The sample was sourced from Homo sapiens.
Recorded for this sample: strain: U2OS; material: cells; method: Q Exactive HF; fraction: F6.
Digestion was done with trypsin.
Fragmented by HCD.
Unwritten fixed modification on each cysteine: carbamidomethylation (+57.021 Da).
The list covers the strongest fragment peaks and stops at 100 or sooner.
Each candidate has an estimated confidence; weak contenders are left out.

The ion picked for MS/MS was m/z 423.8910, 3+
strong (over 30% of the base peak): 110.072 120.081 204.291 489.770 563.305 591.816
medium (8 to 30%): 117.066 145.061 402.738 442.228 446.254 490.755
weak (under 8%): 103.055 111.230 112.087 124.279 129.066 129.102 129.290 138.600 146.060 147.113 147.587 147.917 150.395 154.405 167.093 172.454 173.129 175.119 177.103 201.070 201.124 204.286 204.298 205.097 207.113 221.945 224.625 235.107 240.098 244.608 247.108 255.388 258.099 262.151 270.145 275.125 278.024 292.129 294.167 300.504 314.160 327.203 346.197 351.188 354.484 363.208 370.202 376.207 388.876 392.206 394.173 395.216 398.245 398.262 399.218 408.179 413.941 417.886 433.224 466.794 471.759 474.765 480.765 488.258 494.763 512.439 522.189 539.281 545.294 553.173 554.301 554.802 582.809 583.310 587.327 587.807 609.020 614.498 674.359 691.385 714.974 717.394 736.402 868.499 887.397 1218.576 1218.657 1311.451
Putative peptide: SGFSSISVSRSR
Estimated confidence: 99%
Mass error: +3.0 ppm
Matched intensity: 66%
Backbone bonds with an ion: 8 of 11
Order taken from the database: S7-R10
What each peak is: 489.770 y9++ | 120.081 immonium F | 563.305 y10++ | 591.816 y11++ | 446.254 y8++ | 145.061 b2+ | 117.066 a2+ | 402.738 y7++ | 674.359 y6-NH3+ | 177.103 internal-GF-CO | 294.167 y5-NH3++ | 480.765 y9-H2O++ | 175.119 y1+ | 292.129 b3+ | 173.129 internal-SI-CO | 417.886 parent-H2O+++ | 346.197 y6++ | 207.113 internal-FS-CO | 235.107 internal-FS | 201.124 internal-SI | 554.802 y10-H2O++ isotope | 691.385 y6+ | 554.301 y10-H2O++ | 205.097 internal-GF | 582.809 y11-H2O++ | 112.087 immonium R-NH3 | 262.151 y2+ | 488.258 y4-NH3+ | 587.327 y5-NH3+